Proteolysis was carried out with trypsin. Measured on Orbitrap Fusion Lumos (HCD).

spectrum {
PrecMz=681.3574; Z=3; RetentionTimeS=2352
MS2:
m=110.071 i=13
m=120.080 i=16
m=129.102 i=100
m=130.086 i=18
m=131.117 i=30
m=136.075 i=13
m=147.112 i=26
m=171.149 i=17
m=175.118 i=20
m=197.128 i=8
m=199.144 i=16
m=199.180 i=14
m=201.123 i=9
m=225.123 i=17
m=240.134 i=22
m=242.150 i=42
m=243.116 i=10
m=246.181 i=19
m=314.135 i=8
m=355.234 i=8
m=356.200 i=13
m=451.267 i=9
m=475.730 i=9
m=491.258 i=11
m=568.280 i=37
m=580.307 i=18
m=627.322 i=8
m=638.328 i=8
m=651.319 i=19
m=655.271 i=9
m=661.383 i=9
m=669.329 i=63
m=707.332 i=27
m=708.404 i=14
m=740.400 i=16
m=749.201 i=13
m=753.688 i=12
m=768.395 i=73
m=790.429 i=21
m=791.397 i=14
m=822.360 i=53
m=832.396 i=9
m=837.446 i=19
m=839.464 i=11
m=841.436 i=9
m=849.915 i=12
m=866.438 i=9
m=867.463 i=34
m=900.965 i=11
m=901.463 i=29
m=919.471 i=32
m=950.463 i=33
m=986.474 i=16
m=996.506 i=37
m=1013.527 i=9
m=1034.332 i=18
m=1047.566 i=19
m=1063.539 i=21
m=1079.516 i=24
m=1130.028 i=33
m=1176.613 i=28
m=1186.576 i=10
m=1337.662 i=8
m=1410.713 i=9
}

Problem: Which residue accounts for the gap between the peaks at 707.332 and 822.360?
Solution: Here the gap is 115.028, a match for aspartate (D) with its residue mass of 115.027.

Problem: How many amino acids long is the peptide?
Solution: Number of residues: 17.

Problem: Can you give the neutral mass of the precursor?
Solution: By the relation M = (m/z − 1.00728) × 3, M is 2041.050 Da.

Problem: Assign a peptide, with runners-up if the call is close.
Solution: {"LQDFKSFLLKDSETSQR": "almost certain"}

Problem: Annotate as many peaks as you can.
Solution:
y1: 175.118
y4: 491.258
y6: 707.332
y7: 822.360
y8: 950.463
y8++: 475.730
y9: 1063.539
y10: 1176.613
y12: 1410.713
y15++: 900.965
b2: 242.150
b7: 866.438
y10-NH3++: 580.307
b2-NH3: 225.123
imm. F: 120.080

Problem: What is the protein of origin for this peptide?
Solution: Serine hydroxymethyltransferase, mitochondrial (SHMT2, P34897), residues 465 to 481.

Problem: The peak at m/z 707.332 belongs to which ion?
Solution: The ion observed at m/z 707.332 is y6. It represents the last 6 residues (SETSQR), charge 1+.

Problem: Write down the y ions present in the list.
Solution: y1, y4, y6, y7, y8, y9, y10, y12 and y15.

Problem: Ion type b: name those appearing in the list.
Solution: b2 and b7.